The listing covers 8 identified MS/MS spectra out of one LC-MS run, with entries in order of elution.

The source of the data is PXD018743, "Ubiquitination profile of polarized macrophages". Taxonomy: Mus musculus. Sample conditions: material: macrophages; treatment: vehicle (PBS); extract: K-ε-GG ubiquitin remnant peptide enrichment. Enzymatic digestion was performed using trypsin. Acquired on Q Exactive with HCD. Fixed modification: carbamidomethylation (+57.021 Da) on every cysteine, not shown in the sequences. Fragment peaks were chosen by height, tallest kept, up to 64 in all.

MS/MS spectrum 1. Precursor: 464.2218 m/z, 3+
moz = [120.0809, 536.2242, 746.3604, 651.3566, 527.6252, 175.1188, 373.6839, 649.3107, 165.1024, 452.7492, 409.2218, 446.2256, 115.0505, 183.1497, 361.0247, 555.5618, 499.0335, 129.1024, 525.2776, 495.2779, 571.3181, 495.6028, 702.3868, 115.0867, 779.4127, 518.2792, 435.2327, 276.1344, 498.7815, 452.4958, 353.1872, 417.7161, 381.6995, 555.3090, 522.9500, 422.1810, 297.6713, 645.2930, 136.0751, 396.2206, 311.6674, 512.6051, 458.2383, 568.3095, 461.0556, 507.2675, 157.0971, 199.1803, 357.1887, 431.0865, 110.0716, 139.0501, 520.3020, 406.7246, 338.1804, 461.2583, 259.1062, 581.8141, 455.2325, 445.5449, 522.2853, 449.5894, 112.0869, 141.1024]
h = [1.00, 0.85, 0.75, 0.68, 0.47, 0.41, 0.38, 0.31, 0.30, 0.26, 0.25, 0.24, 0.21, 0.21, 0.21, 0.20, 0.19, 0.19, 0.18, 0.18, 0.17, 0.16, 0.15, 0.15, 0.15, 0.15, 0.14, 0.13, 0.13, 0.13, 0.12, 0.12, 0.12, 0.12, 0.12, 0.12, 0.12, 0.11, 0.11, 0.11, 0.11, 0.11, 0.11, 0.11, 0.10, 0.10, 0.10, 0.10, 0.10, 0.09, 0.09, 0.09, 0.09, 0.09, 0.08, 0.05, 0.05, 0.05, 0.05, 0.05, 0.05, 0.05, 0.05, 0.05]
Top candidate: GGK[GG]NSSPLNCSR
Estimated probability: 0.99
Next best: -
Modified residues: a diglycine remnant of ubiquitin on K3
From protein: ETS-related transcription factor Elf-2 (Elf2, Q9JHC9)
Residues: 339-350
Explained peaks:
  536.22 y4
  746.36 y6
  175.12 y1
  373.68 y6++
  649.31 y5
  115.05 b2
  422.18 y3
  645.29 b6
  357.19 b3
  112.09 R-NH3 immonium

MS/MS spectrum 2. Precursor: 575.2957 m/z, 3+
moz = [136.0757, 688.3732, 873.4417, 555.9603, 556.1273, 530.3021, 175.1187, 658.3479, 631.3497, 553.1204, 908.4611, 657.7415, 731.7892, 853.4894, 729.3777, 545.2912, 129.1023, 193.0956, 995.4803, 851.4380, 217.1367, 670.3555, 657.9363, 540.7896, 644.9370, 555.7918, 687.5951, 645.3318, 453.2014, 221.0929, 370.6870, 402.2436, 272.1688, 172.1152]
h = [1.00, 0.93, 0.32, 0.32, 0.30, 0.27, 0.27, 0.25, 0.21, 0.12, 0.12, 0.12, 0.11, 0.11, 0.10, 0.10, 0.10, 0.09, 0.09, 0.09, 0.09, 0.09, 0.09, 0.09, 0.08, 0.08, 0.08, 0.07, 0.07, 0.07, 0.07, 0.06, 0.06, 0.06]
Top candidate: KK[GG]DTAASGYGTQNIR
Estimated probability: 0.90
Next best: K[GG]KDTAASGYGTQNIR 0.10
Modified residues: a diglycine remnant of ubiquitin on K2
From protein: Nitric oxide synthase-interacting protein (Nosip, Q9D6T0)
Residues: 20-34
Explained peaks under the best match:
  136.08 Y immonium
  688.37 y6
  873.44 b8
  530.30 y4
  175.12 y1
  658.35 b5
  631.35 y5
  908.46 y8
  729.38 b6
  193.10 int. GY-CO
  995.48 y9
  851.44 y7
  670.36 y6-H2O
  221.09 int. GY
  402.24 y3

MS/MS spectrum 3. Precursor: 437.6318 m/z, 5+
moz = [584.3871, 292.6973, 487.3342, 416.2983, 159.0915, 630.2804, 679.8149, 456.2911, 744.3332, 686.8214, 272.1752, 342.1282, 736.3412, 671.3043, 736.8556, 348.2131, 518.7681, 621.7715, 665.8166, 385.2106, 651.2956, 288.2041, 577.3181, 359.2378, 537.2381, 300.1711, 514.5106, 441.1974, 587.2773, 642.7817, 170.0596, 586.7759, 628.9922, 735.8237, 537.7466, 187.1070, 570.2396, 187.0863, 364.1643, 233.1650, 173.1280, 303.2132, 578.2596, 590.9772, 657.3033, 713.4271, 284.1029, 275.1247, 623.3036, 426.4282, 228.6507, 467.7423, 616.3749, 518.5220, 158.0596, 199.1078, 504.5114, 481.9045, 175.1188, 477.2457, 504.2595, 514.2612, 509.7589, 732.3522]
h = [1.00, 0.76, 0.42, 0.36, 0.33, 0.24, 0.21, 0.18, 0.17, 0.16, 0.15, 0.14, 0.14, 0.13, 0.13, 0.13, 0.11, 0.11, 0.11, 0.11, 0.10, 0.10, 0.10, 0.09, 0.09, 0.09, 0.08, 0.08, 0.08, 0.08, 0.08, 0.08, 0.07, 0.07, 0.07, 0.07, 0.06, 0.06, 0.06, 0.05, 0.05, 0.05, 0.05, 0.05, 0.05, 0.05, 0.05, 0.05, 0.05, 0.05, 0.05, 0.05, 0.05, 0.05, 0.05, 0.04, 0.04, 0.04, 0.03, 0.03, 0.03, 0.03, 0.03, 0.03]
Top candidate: LWNTK[GG]HHPEDVEPALRK
Estimated probability: 0.99
Next best: -
Modified residues: a diglycine remnant of ubiquitin on K5
Explained peaks:
  584.39 y5
  292.70 y5++
  487.33 y4
  416.30 y3
  159.09 W immonium
  686.82 b10++
  272.18 a2
  342.13 int. PED
  348.21 y6-H2O++
  385.21 y10+++
  577.32 y10++
  300.17 b2
  441.20 int. PEDV
  628.99 y15+++
  570.24 int. PEDVE
  303.21 y2
  590.98 y14+++
  713.43 y6
  275.12 int. HH

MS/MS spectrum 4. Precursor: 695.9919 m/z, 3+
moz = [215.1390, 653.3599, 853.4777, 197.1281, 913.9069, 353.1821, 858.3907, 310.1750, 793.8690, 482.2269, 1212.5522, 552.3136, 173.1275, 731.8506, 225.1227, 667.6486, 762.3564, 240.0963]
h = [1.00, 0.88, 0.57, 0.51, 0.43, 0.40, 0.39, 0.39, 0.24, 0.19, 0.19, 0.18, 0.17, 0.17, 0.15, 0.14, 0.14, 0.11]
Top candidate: ELQEMDKDDESLTK[GG]YK
Estimated probability: 0.90
Next best: -
Modified residues: a diglycine remnant of ubiquitin on K14
From protein: Rho GDP-dissociation inhibitor 2 (Arhgdib, Q61599)
Residues: 33-48
Explained peaks:
  215.14 a2
  653.36 y4
  853.48 y6
  913.91 y14-NH3++
  353.18 b3-H2O
  858.39 y13++
  310.18 y2
  793.87 y12++
  482.23 b4-H2O
  552.31 y3
  225.12 b2-H2O

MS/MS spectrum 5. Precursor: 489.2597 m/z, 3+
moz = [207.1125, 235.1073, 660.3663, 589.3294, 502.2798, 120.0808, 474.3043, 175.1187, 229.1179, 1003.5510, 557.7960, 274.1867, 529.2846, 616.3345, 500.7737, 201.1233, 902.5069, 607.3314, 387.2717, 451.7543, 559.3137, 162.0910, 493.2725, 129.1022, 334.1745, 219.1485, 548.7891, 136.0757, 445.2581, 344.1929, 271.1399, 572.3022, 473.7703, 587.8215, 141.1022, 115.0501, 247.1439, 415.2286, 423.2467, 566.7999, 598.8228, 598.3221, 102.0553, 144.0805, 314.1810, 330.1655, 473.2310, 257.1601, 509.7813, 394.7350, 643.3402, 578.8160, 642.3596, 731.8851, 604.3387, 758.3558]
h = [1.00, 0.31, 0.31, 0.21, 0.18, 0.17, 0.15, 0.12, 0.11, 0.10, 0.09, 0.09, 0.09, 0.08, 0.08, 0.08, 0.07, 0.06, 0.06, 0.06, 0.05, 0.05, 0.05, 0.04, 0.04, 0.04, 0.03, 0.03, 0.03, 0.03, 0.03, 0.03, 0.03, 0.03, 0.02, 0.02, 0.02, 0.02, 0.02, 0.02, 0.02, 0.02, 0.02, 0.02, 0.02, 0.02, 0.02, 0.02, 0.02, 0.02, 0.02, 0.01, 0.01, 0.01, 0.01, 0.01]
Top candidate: SFVETK[GG]ADSIVR
Estimated probability: 0.99
Next best: -
Modified residues: a diglycine remnant of ubiquitin on K6
From protein: 1-phosphatidylinositol 4,5-bisphosphate phosphodiesterase gamma-2 (Plcg2, Q8CIH5)
Residues: 957-968
Explained peaks:
  207.11 a2
  235.11 b2
  660.37 y6
  589.33 y5
  502.28 y8++
  120.08 F immonium
  474.30 y4
  175.12 y1
  229.12 int. VE
  1003.55 y8
  557.80 y9-H2O++
  274.19 y2
  616.33 y10++
  201.12 int. SI
  902.51 y7
  607.33 y10-H2O++
  387.27 y3
  451.75 y7++
  493.27 y8-H2O++
  334.17 b3
  219.15 int. FV-CO
  344.19 int. TK[GG]
  572.30 y5-NH3
  247.14 int. FV
  415.23 int. TK[GG]A
  566.80 y9++
  102.06 E immonium
  314.18 int. K[GG]A
  330.17 int. VET
  473.23 int. ETK[GG]
  257.16 y2-NH3
  643.34 y6-NH3
  642.36 y6-H2O

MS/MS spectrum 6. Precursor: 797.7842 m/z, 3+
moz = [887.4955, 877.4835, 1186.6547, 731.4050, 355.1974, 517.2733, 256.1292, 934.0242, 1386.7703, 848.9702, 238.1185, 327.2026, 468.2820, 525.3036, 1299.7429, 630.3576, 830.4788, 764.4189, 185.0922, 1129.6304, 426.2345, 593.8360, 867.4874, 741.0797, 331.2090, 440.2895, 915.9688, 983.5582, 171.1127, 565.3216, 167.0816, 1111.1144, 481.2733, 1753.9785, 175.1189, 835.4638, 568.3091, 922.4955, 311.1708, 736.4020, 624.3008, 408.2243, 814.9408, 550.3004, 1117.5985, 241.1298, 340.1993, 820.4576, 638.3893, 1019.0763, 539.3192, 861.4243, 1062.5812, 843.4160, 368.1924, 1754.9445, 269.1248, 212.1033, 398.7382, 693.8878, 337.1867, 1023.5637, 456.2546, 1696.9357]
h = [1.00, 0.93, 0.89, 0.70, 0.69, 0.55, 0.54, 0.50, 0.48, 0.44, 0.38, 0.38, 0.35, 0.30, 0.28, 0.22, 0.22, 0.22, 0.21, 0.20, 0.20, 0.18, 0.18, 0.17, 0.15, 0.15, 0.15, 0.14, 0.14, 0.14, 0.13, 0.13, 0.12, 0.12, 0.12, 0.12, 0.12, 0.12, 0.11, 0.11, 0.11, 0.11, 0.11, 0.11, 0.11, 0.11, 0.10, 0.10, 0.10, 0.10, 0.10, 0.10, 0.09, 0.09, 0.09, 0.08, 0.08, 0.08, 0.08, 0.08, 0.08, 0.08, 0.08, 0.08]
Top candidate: VAPSAVLGPNVSIGK[GG]GVTIGEGVR
Estimated probability: 0.99
Next best: -
Modified residues: a diglycine remnant of ubiquitin on K15
From protein: Mannose-1-phosphate guanylyltransferase regulatory subunit alpha (Gmppa, Q922H4)
Residues: 295-318
Explained peaks:
  887.50 y9
  877.48 y17++
  1186.65 y11
  731.41 y7
  355.20 b4
  517.27 y5
  256.13 int. APS
  934.02 y18++
  1386.77 y13
  848.97 y16++
  238.12 int. APS-H2O
  327.20 a4
  468.28 int. PSAVL
  525.30 b6
  1299.74 y12
  630.36 y6
  830.48 y8
  185.09 int. PS
  1129.63 y10
  426.23 b5
  593.84 y11++
  741.08 y22+++
  331.21 y3
  983.56 y19++
  171.11 b2
  565.32 y10++
  167.08 int. PS-H2O
  1111.11 y22++
  175.12 y1
  568.31 int. PNVSIG
  311.17 int. PNV
  408.22 b5-H2O
  638.39 b7
  1019.08 y20++
  368.19 int. GPNV
  269.12 int. GPN
  212.10 int. PN
  693.89 y13++
  337.19 b4-H2O
  456.25 int. GK[GG]GV
  1696.94 y16

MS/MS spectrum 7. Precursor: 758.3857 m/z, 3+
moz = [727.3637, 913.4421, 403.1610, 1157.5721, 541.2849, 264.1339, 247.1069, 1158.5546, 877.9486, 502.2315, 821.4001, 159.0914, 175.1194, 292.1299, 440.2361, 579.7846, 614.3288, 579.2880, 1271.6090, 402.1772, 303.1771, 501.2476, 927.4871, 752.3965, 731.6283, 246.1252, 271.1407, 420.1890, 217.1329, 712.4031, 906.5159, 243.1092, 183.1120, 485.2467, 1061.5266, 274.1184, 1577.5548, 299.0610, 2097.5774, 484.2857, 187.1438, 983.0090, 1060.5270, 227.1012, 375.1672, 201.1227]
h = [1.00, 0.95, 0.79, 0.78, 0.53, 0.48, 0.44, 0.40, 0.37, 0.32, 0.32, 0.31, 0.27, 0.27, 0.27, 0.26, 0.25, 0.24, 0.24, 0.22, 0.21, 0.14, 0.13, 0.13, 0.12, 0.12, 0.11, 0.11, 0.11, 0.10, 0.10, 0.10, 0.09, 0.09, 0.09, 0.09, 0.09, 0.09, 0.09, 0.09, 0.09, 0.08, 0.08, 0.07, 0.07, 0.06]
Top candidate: QYQVLK[GG]QNPFWWTHQR
Estimated probability: 0.99
Next best: -
Modified residues: a diglycine remnant of ubiquitin on K6
From protein: Pre-mRNA-processing-splicing factor 8 (Prpf8, Q99PV0)
Residues: 1444-1459
Explained peaks:
  727.36 y5
  913.44 y6
  403.16 b3-NH3
  1157.57 y8
  541.28 y4
  264.13 a2
  877.95 y12++
  502.23 b4-NH3
  821.40 y11++
  159.09 W immonium
  175.12 y1
  292.13 b2
  440.24 y3
  579.78 y8++ isotope
  614.33 b5-H2O
  579.29 y8++
  1271.61 y9
  402.18 b3-H2O
  303.18 y2
  501.25 b4-H2O
  927.49 y13++
  420.19 b3
  243.11 int. QN
  485.25 int. K[GG]QN
  1061.53 y7 isotope
  274.12 b2-H2O
  484.29 int. LK[GG]Q
  983.01 y14-NH3++
  1060.53 y7

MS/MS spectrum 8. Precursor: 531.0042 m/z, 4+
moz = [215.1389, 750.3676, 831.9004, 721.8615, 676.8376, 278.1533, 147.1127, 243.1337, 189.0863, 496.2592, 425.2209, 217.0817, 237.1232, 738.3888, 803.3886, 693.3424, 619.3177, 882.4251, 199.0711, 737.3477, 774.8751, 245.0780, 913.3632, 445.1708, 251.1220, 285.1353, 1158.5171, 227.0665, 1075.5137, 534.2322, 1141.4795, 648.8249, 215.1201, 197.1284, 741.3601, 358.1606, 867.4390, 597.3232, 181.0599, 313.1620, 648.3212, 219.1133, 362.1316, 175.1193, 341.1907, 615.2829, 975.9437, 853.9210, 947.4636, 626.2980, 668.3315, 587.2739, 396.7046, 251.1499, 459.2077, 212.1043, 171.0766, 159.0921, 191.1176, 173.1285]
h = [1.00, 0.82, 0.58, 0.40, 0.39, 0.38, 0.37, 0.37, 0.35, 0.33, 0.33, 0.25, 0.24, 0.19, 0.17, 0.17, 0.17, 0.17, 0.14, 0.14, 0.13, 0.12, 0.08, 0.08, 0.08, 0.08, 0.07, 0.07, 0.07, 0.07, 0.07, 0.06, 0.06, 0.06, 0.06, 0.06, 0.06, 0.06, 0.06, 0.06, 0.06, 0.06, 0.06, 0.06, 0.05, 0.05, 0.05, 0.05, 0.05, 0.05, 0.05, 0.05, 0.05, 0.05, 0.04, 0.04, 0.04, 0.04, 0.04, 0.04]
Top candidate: LEDTYFDRDVEK[GG]AFMK
Estimated probability: 0.99
Next best: -
Modified residues: a diglycine remnant of ubiquitin on K12
From protein: Hydroxymethylglutaryl-CoA synthase, cytoplasmic (Hmgcs1, Q8JZK9)
Residues: 306-321
Explained peaks:
  215.14 a2
  750.37 y11++
  831.90 y12++
  676.84 y10++
  278.15 y2
  147.11 y1
  243.13 b2
  189.09 int. DT-CO
  496.26 y4
  425.22 y3
  217.08 int. DT
  738.39 y5
  619.32 y9++
  882.43 y13++
  199.07 int. DT-H2O
  245.08 int. ED
  227.07 int. ED-H2O
  534.23 int. FDRD
  741.36 y11-H2O++
  358.16 b3
  867.44 y6
  219.11 int. AF
  615.28 b14+++
  459.21 b4
  191.12 int. AF-CO